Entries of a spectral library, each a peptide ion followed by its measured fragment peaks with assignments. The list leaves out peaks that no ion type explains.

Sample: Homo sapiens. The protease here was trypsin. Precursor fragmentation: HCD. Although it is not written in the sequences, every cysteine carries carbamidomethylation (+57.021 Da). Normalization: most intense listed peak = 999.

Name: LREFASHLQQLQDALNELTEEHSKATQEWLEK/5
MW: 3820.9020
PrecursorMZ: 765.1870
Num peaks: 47
102.055 272 Imm-E
110.071 91 Imm-H
120.080 130 Imm-F
129.102 74 y1-H2O
147.113 86 y1
159.091 167 Imm-W
244.091 203 int QD
258.143 89 y2-H2O
276.156 82 y2
357.176 82 int LQD
522.937 133 b13 3+
541.789 178 b9 2+
575.317 95 y4
605.819 412 b10 2+
610.303 87 y15 3+
662.361 304 b11 2+
665.343 95 b17 3+
665.675 143 b17 3+ iso1
691.340 93 y17 3+
704.372 73 b6
726.389 162 b12 2+
726.889 178 b12 2+ iso1
743.374 88 y12 2+
761.784 73 precursor-NH3 5+
761.981 150 precursor-NH3 5+ iso1
762.179 177 precursor-NH3 5+ iso2
762.382 135 precursor-NH3 5+ iso3
783.902 722 b13 2+
807.890 139 y13 2+
819.421 999 b14 2+
841.434 96 b7
858.413 642 y14 2+
875.960 247 b15 2+
876.464 306 b15 2+ iso1
906.445 72 y15-NH3 2+
914.955 317 y15 2+
915.455 479 y7-H2O
932.985 88 b16 2+
970.479 71 y16-H2O 2+
979.474 241 y16 2+
997.510 140 b17 2+
1004.498 97 y8
1027.992 146 y17-NH3 2+
1036.501 519 y17 2+
1082.571 82 b9
1093.033 83 y18 2+
1093.544 121 y18 2+ iso1
Est. probability: 99%

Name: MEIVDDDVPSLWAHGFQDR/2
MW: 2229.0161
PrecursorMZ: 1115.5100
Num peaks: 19
159.092 30 Imm-W
175.119 131 y1
346.087 48 int DDD
445.154 346 int VDDD
484.259 35 int PSLW
565.277 38 y4
622.295 376 y5
657.321 291 y11 2+
706.857 160 y12 2+
707.359 266 y12 2+ iso1
759.349 252 y6
764.362 43 y13 2+
830.391 256 y7
1016.475 241 y8
1296.627 145 y11-NH3
1313.643 980 y11
1314.642 999 y11 iso1
1412.700 44 y12
1757.779 57 y15
Est. probability: 90%

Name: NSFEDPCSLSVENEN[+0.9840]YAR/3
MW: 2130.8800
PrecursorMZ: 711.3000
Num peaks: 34
102.055 88 Imm-E
120.081 742 Imm-F
133.043 127 Imm-C(cam)
136.076 204 Imm-Y
158.092 134 y1-NH3
174.088 91 a2
175.119 511 y1
184.072 29 b2-H2O
202.083 110 b2
229.130 73 y2-NH3
246.156 112 y2
254.113 82 y4-NH3 2+
327.112 104 int PCS-H2O
331.140 67 b3-H2O
332.123 36 b3-NH3
345.123 93 int PCS
349.150 147 b3
373.118 34 int DPC
392.144 135 int FED
392.193 35 y3-NH3
409.219 999 y3
460.183 28 b4-H2O
461.167 36 b4-NH3
478.194 32 b4
479.177 36 int SFED
524.245 274 y4
593.220 162 b5
653.289 78 y5
750.302 35 y6-NH3
767.333 217 y6
878.366 69 y7-H2O
896.376 223 y7
995.439 113 y8
1082.475 155 y9
Est. probability: 99%

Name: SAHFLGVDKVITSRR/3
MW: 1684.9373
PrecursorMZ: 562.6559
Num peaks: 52
110.072 557 Imm-H
112.088 22 Imm-R-NH3
120.082 26 Imm-F
131.082 59 a2
157.109 14 y1-H2O
175.120 284 y1
209.104 55 int AH
233.166 54 int FL-CO
244.130 62 int DK
257.141 173 int HF-CO
261.158 15 int FL
278.126 362 b3-H2O
285.136 271 int HF
296.136 376 b3
316.696 21 y5 2+
318.183 21 int FLG
356.173 22 int AHF
385.209 15 int LGVD
398.221 15 int HFL
415.210 68 a4
418.256 19 y3
421.276 24 y7-H2O 2+
421.767 19 y7-NH3 2+
430.279 657 y7 2+
443.204 115 b4
458.271 16 int ITSR
479.284 17 y8-NH3 2+
487.796 22 y8 2+
501.293 20 y4-H2O
502.276 56 y4-NH3
509.966 276 y13 3+
510.300 368 y13 3+ iso1
519.301 85 y4
537.323 19 y9 2+
556.287 42 b5
557.327 57 y10-NH3 2+
565.837 397 y10 2+
613.870 78 y11-NH3 2+
615.362 101 y5-NH3
622.380 713 y11 2+
632.386 98 y5
686.906 88 y12-H2O 2+
687.405 156 y12-NH3 2+
695.914 889 y12 2+
696.415 999 y12 2+ iso1
712.380 17 b7
714.428 83 y6-NH3
731.456 16 y6
764.442 74 y13 2+
764.947 104 y13 2+ iso1
827.404 23 b8
957.553 24 y8-NH3
Est. probability: 99%